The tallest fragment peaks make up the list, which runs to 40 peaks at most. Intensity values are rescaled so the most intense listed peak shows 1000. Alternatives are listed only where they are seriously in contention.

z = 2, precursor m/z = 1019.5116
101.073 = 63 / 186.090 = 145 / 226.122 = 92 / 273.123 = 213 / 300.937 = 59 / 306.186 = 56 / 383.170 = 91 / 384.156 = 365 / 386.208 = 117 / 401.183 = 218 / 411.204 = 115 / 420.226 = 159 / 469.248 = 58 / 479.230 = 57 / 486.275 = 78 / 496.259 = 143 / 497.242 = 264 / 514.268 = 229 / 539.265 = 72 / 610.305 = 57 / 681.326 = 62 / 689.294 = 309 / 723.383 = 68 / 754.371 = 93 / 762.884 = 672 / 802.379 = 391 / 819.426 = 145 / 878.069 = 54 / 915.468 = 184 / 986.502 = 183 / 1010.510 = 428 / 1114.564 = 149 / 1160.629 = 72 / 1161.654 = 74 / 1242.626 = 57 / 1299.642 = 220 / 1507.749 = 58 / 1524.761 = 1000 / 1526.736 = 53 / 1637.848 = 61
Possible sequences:
- (-17.03)-QSGQLPQGQQAIINGDSTGR, 60%
- something unlisted, 40%
Measured neutral mass: 2037.009 Da
Fragment assignments:
384.156 → b4
420.226 → y4
479.230 → b5-H2O
497.242 → b5
689.294 → y7-NH3
762.884 → y15-NH3²⁺
802.379 → y8-NH3
819.426 → y16-NH3²⁺
915.468 → y9-NH3
986.502 → y10-NH3
1010.510 → prec-H2O²⁺
1114.564 → y11-NH3
1242.626 → y12-NH3
1299.642 → y13-NH3
1524.761 → y15-NH3
1637.848 → y16-NH3

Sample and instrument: The sample: material: bacterial cells; medium: meat simulation medium; time: exponential growth phase. Proteolysis was carried out with trypsin. The peptide ions were fragmented by HCD; the mass spectrometer was Q Exactive HF-X.